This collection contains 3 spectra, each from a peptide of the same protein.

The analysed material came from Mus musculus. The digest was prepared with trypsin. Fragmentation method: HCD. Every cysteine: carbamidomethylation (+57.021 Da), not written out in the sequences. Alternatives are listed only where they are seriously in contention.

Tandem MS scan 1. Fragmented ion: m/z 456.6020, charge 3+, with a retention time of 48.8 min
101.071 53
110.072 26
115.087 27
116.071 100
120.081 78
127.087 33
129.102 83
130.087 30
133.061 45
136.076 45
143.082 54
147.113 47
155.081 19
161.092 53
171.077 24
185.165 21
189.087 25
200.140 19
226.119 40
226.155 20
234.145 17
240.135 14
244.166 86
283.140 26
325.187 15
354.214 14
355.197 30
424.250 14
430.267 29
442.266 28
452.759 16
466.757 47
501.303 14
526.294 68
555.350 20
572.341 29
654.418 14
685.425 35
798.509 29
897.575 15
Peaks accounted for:
  244.17 y2
  129.10 y1-H2O
  161.09 a2
  101.07 Q immonium
  147.11 y1
  685.43 y6
  130.09 y1-NH3
  355.20 y3-H2O
  798.51 y7
  572.34 y5
  442.27 internal LAKE
  283.14 internal GPQ
  189.09 b2
  171.08 b2-H2O
  226.16 y2-H2O
  897.58 y8
  325.19 internal PQV
  501.30 y4
Peptide: STGPQVILAKEPK
Confidence in the match: secure, 99%

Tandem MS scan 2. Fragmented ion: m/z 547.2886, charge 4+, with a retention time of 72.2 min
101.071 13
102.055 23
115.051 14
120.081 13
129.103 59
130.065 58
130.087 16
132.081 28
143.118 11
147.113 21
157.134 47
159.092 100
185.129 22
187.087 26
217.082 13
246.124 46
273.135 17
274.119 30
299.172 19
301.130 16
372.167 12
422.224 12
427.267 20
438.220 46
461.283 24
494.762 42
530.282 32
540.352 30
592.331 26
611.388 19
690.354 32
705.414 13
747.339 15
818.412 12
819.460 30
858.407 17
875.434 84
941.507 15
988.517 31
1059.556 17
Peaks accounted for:
  159.09 W immonium
  875.43 y8
  129.10 y1-H2O
  157.13 internal LA-CO
  438.22 y8++
  494.76 y9++
  690.35 y6
  530.28 y10++
  988.52 y9
  540.35 b5
  461.28 y4
  102.06 E immonium
  185.13 internal LA
  147.11 y1
  427.27 b4
  611.39 b6
  299.17 internal QGL
  1059.56 y10
  273.14 internal NW-CO
  858.41 y8-NH3
  301.13 internal NW
  130.09 y1-NH3
  941.51 b9
  217.08 internal SE
  120.08 b2-H2O++
  101.07 Q immonium
  818.41 y7
  372.17 internal NWA
Peptide: KQGLLASENWALGQNDRTGK
Confidence in the match: secure, 99%

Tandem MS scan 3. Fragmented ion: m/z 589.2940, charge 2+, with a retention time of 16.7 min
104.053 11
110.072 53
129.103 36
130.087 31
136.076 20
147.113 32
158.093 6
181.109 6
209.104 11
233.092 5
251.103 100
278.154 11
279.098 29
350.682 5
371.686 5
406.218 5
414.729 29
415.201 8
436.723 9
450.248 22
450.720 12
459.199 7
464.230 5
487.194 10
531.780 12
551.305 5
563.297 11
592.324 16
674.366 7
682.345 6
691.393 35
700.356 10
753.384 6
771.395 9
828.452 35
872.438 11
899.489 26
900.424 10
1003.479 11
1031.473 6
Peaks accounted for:
  251.10 a2
  110.07 H immonium
  129.10 y1-H2O
  691.39 y6
  828.45 y7
  147.11 y1
  130.09 y1-NH3
  279.10 b2
  414.73 y7++
  899.49 y8
  450.25 y8++
  136.08 Y immonium
  592.32 y5
  450.72 b8++
  531.78 y9++
  1003.48 a9
  278.15 y2
  104.05 M immonium
  209.10 internal AH
  487.19 b4
  415.20 b7++
  459.20 a4
  674.37 y6-NH3
  1031.47 b9
  181.11 internal AH-CO
  406.22 y7-NH3++
  371.69 b6++
Peptide: DYAHVRSAMK
Confidence in the match: secure, 99%

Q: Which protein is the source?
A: Unconventional myosin-VIIb (Myo7b, Q99MZ6).